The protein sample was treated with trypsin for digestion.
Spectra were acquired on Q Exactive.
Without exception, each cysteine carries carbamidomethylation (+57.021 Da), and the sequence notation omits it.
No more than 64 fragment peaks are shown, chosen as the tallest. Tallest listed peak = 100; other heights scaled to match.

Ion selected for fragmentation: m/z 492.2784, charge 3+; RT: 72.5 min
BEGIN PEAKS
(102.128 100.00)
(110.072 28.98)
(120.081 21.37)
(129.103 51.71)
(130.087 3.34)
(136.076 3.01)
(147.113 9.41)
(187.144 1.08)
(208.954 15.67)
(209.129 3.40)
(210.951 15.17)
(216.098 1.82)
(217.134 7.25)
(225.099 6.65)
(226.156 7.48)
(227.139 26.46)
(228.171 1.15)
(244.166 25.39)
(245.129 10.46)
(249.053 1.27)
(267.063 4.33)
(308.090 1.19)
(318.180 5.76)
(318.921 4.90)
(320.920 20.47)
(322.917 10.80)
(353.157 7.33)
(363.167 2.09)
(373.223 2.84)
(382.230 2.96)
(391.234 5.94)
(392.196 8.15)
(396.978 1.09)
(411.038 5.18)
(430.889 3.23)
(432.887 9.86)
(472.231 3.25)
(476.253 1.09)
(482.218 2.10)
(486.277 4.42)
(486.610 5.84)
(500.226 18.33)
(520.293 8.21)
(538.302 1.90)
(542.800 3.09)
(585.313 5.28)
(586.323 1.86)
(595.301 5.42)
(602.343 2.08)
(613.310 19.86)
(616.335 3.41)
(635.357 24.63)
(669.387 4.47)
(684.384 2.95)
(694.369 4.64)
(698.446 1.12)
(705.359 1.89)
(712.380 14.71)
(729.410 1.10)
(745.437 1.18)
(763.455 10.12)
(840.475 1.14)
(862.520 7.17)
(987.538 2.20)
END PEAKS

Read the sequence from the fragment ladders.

Precursor (3+) at m/z 492.2784: neutral mass 1473.813 Da.

For the y series, read from the C-terminus and start from water plus a proton (19.018):
y1 147.113: +128.095 = K
y2 244.166: +97.053 = P
y3 391.234: +147.068 = F
y4 538.302: +147.068 = F
y5 635.357: +97.055 = P
y6 763.455: +128.098 = K
y7 862.520: +99.065 = V
Whole peptide (MH+) minus the last y ion: 612.30 = an unread stretch

For the b series, read from the N-terminus and start from a proton (1.007):
b2 225.099: +224.092 = a mass that would fit H + S
b ion 353.157: +128.058 = a mass that would fit Q, or A + G
b ion 500.226: +147.069 = F
b ion 613.310: +113.084 = L/I
b ion 712.380: +99.070 = V
b ion 840.475: +128.095 = K

These singly charged ions give only part of the sequence: (224.092 Da)(128.058 Da)FLVKPFFPK. Read L as L or I.

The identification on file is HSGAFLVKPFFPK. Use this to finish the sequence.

The gap of 224.092 is HS, calculated 224.091.
The gap of 128.058 is GA, calculated 128.059.
Total: 1473.813 Da calculated, 1473.813 Da from the precursor.

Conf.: confident
Peak labels: immonium H = 110.072; immonium F = 120.081; y1-H2O = 129.103; y1-NH3 = 130.087; y1 = 147.113; int SGA = 216.098; int PF-CO = 217.134; b2 = 225.099; y2-H2O = 226.156; y2-NH3 = 227.139; int VK = 228.171; y2 = 244.166; int PF = 245.129; y5²⁺ = 318.180; b4 = 353.157; int SGAF = 363.167; y3-H2O = 373.223; y6²⁺ = 382.230; y3 = 391.234; int PFF = 392.196; a5 = 472.231; b5-H2O = 482.218; parent-H2O³⁺ = 486.277; parent-H2O³⁺+i = 486.610; b5 = 500.226; y4-H2O = 520.293; y4 = 538.302; b10²⁺ = 542.800; a6 = 585.313; b6-H2O = 595.301; b6 = 613.310; b11²⁺ = 616.335; y5 = 635.357; y12²⁺ = 669.387; a7 = 684.384; b7-H2O = 694.369; b7 = 712.380; y6 = 763.455; b8 = 840.475; y7 = 862.520